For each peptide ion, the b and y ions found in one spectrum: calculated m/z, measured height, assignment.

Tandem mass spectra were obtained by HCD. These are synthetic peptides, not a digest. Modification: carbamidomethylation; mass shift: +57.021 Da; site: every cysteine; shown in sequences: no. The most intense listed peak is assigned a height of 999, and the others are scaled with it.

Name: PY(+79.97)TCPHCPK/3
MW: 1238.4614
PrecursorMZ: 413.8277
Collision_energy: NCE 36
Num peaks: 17
147.113 340 y1
244.166 410 y2
271.131 100 y4²⁺
319.658 110 y5²⁺
341.090 679 b2
399.673 60 y6²⁺
404.196 679 y3
418.643 649 b6²⁺
442.137 430 b3
450.197 10 y7²⁺
498.659 160 b7²⁺
541.255 250 y4
602.168 999 b4
638.308 340 y5
699.221 140 b5
798.339 30 y6
836.280 190 b6

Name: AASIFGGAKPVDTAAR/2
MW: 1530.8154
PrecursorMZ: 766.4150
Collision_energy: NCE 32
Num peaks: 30
143.081 90 b2
175.119 110 y1
230.114 420 b3
246.156 20 y2
317.193 30 y3
343.198 110 b4
418.241 490 y4
429.246 40 y8²⁺
490.266 20 b5
493.275 40 y10²⁺
521.786 190 y11²⁺
533.268 60 y5
595.320 549 y12²⁺
604.309 20 b7
632.336 20 y6
651.862 140 y13²⁺
675.346 30 b8
695.378 220 y14²⁺
729.389 999 y7
730.896 60 y15²⁺
803.441 20 b9
857.484 280 y8
928.521 130 y9
985.543 250 y10
1042.564 839 y11
1114.589 80 b12
1189.632 729 y12
1302.716 30 y13
1357.711 10 b15
1389.749 20 y14

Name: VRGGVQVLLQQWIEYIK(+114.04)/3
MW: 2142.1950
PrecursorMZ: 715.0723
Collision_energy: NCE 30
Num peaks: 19
261.156 999 y1
299.177 140 b6²⁺
348.711 270 b7²⁺
374.240 340 y2
405.253 180 b8²⁺
461.795 80 b9²⁺
537.303 180 y3
589.854 80 b11²⁺
597.347 230 b6
666.346 180 y4
682.893 200 b12²⁺
696.415 639 b7
779.430 100 y5
803.957 90 b14²⁺
809.499 589 b8
922.583 350 b9
965.509 180 y6
1050.642 120 b10
1178.700 100 b11

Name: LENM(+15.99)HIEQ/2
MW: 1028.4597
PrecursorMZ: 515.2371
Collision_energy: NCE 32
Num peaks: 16
147.076 779 y1
243.134 699 b2
276.119 90 y2
321.139 30 b5²⁺
357.177 90 b3
377.681 30 b6²⁺
389.203 30 y3
442.203 90 b7²⁺
504.212 70 b4
526.262 370 y4
641.271 999 b5
673.297 120 y5
754.355 180 b6
787.340 629 y6
883.398 240 b7
916.383 410 y7

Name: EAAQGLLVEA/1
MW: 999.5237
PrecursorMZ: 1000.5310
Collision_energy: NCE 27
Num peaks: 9
201.087 90 b2
400.183 180 b4
457.204 140 b5
570.288 959 b6
683.372 999 b7
729.414 120 y7
782.441 819 b8
800.451 100 y8
911.483 270 b9

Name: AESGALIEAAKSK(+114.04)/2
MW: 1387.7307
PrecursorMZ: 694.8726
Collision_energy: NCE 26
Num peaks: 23
201.087 130 b2
261.156 130 y1
288.119 40 b3
345.140 70 b4
348.188 220 y2
416.178 220 b5
476.283 200 y3
529.262 410 b6
547.320 280 y4
594.833 170 y11²⁺
618.357 390 y5
642.346 290 b7
747.400 999 y6
771.388 140 b8
842.425 100 b9
860.484 839 y7
913.463 80 b10
973.568 490 y8
1041.557 60 b11
1044.605 90 y9
1101.626 90 y10
1128.589 70 b12
1188.658 160 y11

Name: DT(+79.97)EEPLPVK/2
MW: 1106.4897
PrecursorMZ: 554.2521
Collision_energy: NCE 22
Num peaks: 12
147.113 180 y1
246.181 30 y2
297.048 120 b2
343.234 729 y3
406.232 20 y7²⁺
426.091 70 b3
553.371 999 y5
555.133 340 b4
682.413 360 y6
765.270 200 b6
811.456 280 y7
961.391 50 b8

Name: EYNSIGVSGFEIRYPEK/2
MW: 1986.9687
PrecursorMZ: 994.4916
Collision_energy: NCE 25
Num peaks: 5
373.208 200 y3
848.439 200 y15²⁺
1138.589 200 y9
1225.621 799 y10
1381.711 999 y12

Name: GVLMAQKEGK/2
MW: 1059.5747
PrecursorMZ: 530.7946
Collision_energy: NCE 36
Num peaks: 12
147.113 569 y1
157.097 410 b2
204.134 260 y2
270.181 390 b3
333.177 80 y3
396.208 220 y7²⁺
452.750 90 y8²⁺
461.272 300 y4
589.330 280 y5
660.367 999 y6
791.408 819 y7
904.492 450 y8

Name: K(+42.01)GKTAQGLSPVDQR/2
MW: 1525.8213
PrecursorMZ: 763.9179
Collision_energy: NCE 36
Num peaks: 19
175.119 100 y1
228.134 120 b2
303.178 999 y2
356.229 110 b3
418.204 20 y3
457.277 130 b4
528.314 90 b5
614.326 220 y5
650.354 40 y12²⁺
656.373 20 b6
678.865 30 y13²⁺
701.358 220 y6
814.442 60 y7
871.463 400 y8
913.510 30 b9
999.522 190 y9
1070.559 300 y10
1171.607 310 y11
1224.658 30 b12